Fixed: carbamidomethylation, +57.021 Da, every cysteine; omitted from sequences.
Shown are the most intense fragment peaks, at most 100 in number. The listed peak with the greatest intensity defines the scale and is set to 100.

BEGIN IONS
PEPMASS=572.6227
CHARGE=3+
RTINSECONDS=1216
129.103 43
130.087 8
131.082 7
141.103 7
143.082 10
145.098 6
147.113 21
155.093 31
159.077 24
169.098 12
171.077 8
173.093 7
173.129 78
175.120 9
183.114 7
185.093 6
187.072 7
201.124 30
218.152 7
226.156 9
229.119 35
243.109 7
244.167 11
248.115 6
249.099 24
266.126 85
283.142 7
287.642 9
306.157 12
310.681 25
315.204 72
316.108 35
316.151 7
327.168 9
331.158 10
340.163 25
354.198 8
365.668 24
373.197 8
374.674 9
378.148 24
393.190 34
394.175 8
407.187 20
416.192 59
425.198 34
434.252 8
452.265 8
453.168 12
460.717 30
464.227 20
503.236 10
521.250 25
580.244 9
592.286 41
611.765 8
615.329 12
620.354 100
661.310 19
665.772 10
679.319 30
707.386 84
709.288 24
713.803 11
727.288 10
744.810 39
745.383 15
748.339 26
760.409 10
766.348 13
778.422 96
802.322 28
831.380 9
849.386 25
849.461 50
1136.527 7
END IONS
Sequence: HQPASASSTAASPAHPAK
Match confidence: 0.99
Modifications: none
Elemental formula: C72H114N24O25
Error: +4.4 ppm
Backbone bonds with an ion: 13 of 17
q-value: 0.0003
Measured neutral mass: 1714.846 Da
Order not fixed by the main ion series: H1-Q2, P3-S5, P13-A14
Matched peaks: y1 = 147.113, y2 = 218.152, y3 = 315.204, y4 = 452.265, y6 = 620.354, y6++ = 310.681, y7 = 707.386, y7++ = 354.198, y8 = 778.422, y9 = 849.461, b2 = 266.126, b5 = 521.250, b6 = 592.286, b7 = 679.319, b7++ = 340.163, b8 = 766.348, y1-H2O = 129.103, y1-NH3 = 130.087, y2-NH3 = 201.124, y4-H2O = 434.252, y8-H2O = 760.409, b2-H2O = 248.115, b2-NH3 = 249.099, b5-H2O = 503.236, b6-H2O++ = 287.642, b7-H2O = 661.310, b7-H2O++ = 331.158, b8-H2O = 748.339, b8-H2O++ = 374.674, b9-H2O = 849.386, b9-H2O++ = 425.198, b10-H2O++ = 460.717, AS-CO internal = 131.082, PA-CO internal = 141.103, AA internal = 143.082, TA-CO internal = 145.098, AS internal = 159.077, PA internal = 169.098, TA internal = 173.093, SP internal = 185.093, PAH internal = 306.157, PASA internal = 327.168, SPAH internal = 393.190

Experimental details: Origin (species): Homo sapiens. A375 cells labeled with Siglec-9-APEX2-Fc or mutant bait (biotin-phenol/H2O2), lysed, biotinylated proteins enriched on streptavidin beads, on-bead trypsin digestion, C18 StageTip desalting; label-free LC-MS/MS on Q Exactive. Conditions of this sample: strain: A375 melanoma cell line; material: cells; extract: streptavidin enrichment of biotinylated proteins. Proteolysis: trypsin. Recorded with HCD fragmentation (instrument: Q Exactive).